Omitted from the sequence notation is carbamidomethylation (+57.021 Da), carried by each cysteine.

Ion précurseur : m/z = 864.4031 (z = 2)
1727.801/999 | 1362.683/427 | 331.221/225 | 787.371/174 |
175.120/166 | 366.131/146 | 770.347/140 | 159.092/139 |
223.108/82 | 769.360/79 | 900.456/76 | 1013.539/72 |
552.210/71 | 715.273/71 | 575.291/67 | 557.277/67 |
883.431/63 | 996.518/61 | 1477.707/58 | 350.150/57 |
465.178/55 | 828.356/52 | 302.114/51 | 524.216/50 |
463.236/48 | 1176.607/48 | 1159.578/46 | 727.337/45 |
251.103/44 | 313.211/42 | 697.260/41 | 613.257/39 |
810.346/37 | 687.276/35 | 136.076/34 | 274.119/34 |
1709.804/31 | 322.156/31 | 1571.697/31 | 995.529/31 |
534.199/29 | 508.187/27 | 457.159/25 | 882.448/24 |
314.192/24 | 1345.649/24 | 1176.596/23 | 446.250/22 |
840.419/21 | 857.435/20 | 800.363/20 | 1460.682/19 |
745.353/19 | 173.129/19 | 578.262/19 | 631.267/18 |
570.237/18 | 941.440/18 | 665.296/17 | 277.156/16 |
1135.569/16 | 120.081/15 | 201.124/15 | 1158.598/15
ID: SYDWYLLPDEDRR
Confidence: 99%
Next best: none found
Mass error: -2.0 ppm | Share of listed intensity explained: 92% | Backbone bonds with an ion: 10 of 12 | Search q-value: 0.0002 | Neutral mass: 1726.792 Da
Fragment ions: 1727.801 is precursor; 1362.683 is y10; 331.221 is y2; 787.371 is y6; 175.120 is y1; 366.131 is b3; 770.347 is y6-NH3; 159.092 is imm W; 223.108 is a2; 769.360 is y6-H2O; 900.456 is y7; 1013.539 is y8; 552.210 is b4; 715.273 is b5; 575.291 is y4; 557.277 is y4-H2O; 883.431 is y7-NH3; 996.518 is y8-NH3; 1477.707 is y11; 350.150 is int WY; 465.178 is int YDW; 828.356 is b6; 302.114 is int DW; 524.216 is a4; 463.236 is int WYL; 1159.578 is y9-NH3; 251.103 is b2; 313.211 is y2-H2O; 697.260 is b5-H2O; 613.257 is int PDEDR; 810.346 is b6-H2O; 687.276 is a5; 136.076 is imm Y; 274.119 is int DW-CO; 322.156 is int WY-CO; 995.529 is y8-H2O; 534.199 is b4-H2O; 457.159 is int PDED; 882.448 is y7-H2O; 314.192 is y2-NH3; 1345.649 is y10-NH3; 1176.596 is y9; 446.250 is y3; 800.363 is a6; 1460.682 is y11-NH3; 578.262 is int DWYL; 941.440 is b7; 277.156 is int YL; 1158.598 is y9-H2O

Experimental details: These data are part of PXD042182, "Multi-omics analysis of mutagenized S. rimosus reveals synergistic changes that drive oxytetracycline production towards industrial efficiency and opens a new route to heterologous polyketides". Sample: Streptomyces rimosus subsp. rimosus. The sample: material: cells. The sample was digested using trypsin. Mass spectrometer used: Q Exactive HF. Charge deconvolution was applied to those fragments whose charge was readable.